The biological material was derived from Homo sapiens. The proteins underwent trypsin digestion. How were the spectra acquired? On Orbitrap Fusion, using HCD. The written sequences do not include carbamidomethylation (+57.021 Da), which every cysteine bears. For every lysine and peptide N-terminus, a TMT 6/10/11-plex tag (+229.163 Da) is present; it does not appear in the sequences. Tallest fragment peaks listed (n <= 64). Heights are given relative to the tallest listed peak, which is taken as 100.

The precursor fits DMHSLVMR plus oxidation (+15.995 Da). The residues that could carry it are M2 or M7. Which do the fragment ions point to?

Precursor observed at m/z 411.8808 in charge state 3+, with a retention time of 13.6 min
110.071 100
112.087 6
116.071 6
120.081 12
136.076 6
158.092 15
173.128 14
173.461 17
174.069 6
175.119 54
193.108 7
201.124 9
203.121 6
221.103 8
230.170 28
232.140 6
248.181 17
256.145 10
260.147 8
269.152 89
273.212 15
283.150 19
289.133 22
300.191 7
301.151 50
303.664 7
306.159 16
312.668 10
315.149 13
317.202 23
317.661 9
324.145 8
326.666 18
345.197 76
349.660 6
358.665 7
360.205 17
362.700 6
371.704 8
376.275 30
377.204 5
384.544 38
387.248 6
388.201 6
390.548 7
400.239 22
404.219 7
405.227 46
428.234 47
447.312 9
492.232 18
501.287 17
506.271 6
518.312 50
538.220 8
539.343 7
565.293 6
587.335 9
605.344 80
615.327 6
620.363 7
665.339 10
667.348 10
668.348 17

The site of modification is M2; the peptide is DM[Oxidation]HSLVMR. It is M2, and not M7, that fits y3 at 405.227, y4 at 518.312 and y5 at 605.344.

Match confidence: confident, 99%
Interpreted peaks: 110.071 imm(H) | 112.087 imm(R-NH3) | 158.092 y1-NH3 | 173.128 internal-SL-CO | 175.119 y1 | 201.124 internal-SL | 230.170 cleaved tag | 289.133 y2-NH3 | 300.191 internal-SLV | 306.159 y2 | 315.149 b3^2+ | 317.202 a1 | 345.197 b1 | 349.660 b4-H2O^2+ | 358.665 b4^2+ | 362.700 y6-H2O^2+ | 371.704 y6^2+ | 388.201 y3-NH3 | 390.548 precursor-CH4SO^3+ | 405.227 y3 | 428.234 b2-CH4SO | 492.232 b2 | 501.287 y4-NH3 | 518.312 y4 | 565.293 b3-CH4SO | 587.335 y5-H2O | 605.344 y5